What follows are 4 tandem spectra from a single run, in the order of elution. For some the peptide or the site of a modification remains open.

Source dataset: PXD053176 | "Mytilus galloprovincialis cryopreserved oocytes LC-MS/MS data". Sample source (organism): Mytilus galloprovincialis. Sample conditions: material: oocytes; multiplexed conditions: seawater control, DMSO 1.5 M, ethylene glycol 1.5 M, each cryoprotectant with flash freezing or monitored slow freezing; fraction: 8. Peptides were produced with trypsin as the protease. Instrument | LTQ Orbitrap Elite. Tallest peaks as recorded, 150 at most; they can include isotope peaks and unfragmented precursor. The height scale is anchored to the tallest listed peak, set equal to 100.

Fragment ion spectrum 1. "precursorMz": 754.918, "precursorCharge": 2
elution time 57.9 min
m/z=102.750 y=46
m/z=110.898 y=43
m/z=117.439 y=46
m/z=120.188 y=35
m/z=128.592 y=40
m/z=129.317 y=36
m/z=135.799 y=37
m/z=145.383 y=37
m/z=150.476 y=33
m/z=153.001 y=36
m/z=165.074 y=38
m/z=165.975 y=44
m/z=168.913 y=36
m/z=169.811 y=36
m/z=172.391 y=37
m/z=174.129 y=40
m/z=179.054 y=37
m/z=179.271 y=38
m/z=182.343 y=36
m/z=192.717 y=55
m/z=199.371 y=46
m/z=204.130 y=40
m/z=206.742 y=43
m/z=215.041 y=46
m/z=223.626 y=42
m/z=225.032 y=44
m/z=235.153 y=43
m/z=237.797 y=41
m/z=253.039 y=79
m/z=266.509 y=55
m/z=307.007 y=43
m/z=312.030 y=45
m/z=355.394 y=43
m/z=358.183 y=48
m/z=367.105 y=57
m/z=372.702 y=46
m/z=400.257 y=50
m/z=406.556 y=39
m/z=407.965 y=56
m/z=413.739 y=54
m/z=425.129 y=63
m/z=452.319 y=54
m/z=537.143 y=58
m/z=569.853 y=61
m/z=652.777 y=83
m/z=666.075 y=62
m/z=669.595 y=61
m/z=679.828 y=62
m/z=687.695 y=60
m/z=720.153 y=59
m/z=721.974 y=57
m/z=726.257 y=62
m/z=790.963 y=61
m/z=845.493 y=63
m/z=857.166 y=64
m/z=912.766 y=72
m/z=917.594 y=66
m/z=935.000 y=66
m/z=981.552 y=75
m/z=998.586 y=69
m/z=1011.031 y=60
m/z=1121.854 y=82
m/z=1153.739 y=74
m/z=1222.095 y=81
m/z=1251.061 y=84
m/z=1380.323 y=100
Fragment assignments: no assignments
Putative IDs: unknown
Precursor neutral mass: 1507.821 Da

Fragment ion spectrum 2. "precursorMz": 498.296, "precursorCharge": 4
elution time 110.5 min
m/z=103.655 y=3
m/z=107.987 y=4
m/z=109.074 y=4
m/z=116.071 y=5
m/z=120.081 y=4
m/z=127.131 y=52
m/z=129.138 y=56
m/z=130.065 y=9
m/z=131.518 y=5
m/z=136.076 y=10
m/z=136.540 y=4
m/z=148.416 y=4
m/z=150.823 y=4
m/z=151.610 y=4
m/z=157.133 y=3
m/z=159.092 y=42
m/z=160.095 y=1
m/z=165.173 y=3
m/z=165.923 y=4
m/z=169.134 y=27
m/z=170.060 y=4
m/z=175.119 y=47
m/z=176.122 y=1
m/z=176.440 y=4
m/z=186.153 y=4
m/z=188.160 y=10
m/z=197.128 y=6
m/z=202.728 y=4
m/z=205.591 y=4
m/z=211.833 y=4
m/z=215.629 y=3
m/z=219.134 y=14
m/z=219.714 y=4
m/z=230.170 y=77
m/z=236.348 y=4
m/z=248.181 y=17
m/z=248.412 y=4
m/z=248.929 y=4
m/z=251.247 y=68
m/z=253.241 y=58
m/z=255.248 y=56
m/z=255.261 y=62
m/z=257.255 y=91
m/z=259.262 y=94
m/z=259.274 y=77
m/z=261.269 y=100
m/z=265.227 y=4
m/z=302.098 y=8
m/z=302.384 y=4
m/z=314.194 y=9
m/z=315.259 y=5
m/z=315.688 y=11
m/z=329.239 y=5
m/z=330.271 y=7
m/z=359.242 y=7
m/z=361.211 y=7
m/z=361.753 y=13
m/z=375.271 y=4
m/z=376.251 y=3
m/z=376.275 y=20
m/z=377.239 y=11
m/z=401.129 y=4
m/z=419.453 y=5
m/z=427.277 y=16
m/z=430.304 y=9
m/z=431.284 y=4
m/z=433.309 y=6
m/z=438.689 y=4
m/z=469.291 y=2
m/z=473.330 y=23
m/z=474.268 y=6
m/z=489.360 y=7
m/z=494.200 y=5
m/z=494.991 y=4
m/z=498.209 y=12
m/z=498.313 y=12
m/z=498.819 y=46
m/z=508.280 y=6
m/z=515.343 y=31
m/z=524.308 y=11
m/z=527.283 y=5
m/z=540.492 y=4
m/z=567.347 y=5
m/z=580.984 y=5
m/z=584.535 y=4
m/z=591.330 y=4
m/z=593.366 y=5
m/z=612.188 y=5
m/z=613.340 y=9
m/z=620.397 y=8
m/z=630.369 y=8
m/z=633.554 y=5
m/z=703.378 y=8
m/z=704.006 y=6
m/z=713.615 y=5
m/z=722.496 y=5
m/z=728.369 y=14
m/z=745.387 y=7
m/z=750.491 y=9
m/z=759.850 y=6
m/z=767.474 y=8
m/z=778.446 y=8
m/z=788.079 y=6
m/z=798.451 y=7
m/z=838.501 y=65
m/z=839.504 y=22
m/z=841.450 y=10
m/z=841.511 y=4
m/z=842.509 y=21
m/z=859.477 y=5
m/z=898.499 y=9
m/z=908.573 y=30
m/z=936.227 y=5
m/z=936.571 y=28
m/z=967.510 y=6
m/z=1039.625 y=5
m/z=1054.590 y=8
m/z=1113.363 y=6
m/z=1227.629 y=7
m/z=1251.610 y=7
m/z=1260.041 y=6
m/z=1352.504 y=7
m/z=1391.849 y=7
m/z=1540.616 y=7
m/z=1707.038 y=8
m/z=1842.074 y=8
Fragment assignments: 127.131 [reporter] | 129.138 [reporter] | 136.076 [Y immonium] | 159.092 [W immonium] | 160.095 [W immonium+i] | 175.119 [y1] | 176.122 [y1+i] | 230.170 [cleaved tag] | 314.194 [y2-17] | 315.688 [y5^2] | 427.277 [y3-17] | 515.343 [y4] | 613.340 [y5-17] | 630.369 [y5] | 722.496 [a2] | 728.369 [y6-17] | 745.387 [y6] | 750.491 [b2] | 841.450 [y7-17] | 908.573 [a3] | 936.571 [b3] | 1054.590 [y9]
Putative IDs:
#1 [TMT6plex]-K[TMT6plex]YWPVIDDALRR [95%]
PTMs: a TMT 6/10/11-plex tag on the N-terminus and a TMT 6/10/11-plex tag on K1
Bond coverage: 6 of 11
Precursor neutral mass: 1989.155 Da
Residues the ladder does not order: K1-Y2, P4-I6, A9-R11

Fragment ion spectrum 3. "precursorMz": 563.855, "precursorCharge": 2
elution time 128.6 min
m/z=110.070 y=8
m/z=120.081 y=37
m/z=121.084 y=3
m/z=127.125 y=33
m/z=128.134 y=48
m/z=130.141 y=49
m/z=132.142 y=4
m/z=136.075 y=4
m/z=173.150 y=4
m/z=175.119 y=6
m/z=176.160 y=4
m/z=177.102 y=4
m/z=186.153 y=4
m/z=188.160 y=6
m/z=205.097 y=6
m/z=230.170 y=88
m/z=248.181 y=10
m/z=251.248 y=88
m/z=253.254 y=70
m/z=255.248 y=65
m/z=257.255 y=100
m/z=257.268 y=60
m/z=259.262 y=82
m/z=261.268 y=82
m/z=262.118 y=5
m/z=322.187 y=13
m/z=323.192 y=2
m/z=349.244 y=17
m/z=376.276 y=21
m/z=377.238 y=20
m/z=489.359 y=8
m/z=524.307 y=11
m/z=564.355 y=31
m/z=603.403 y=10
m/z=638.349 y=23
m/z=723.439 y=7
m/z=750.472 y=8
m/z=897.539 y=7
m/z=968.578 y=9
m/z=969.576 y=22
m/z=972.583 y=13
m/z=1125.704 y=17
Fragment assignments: 127.125 [reporter] | 128.134 [reporter] | 130.141 [reporter] | 230.170 [cleaved tag] | 376.276 [y1] | 489.359 [y2] | 524.307 [b5] | 603.403 [y3] | 638.349 [b6]
Putative IDs:
#1 [Acetyl]-SLPAINLK[TMT6plex] [40%]
Precursor neutral mass: 1125.695 Da

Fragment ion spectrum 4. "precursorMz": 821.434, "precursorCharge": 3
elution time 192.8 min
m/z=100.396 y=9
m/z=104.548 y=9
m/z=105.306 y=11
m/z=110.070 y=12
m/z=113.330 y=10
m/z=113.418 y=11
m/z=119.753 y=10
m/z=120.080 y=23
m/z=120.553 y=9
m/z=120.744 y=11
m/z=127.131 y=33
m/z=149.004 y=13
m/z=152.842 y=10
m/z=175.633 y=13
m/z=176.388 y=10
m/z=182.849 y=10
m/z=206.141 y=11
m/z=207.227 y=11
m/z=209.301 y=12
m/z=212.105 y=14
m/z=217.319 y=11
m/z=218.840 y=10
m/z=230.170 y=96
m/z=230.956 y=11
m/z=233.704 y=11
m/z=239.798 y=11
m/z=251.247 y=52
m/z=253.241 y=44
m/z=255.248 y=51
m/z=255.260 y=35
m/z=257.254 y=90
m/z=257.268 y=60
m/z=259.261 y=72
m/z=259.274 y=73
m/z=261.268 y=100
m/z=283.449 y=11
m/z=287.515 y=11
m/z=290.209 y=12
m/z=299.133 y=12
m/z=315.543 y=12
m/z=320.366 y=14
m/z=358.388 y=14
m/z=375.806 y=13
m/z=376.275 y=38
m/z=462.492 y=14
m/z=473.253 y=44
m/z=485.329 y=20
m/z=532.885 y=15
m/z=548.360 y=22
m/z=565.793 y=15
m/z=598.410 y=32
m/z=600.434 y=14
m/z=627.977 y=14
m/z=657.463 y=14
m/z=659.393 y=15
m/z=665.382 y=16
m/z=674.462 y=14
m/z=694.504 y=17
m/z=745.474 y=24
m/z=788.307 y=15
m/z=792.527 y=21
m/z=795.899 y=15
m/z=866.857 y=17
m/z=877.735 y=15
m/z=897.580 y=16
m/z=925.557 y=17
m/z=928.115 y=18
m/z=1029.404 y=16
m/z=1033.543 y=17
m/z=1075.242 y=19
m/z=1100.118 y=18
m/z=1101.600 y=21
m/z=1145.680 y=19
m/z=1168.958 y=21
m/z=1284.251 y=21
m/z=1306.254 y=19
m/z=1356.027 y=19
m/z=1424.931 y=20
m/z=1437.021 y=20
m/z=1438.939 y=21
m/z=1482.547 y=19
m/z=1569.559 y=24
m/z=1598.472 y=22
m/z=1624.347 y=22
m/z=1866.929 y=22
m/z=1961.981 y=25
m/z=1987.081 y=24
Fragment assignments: no assignments
Putative IDs: unidentified
Precursor neutral mass: 2461.280 Da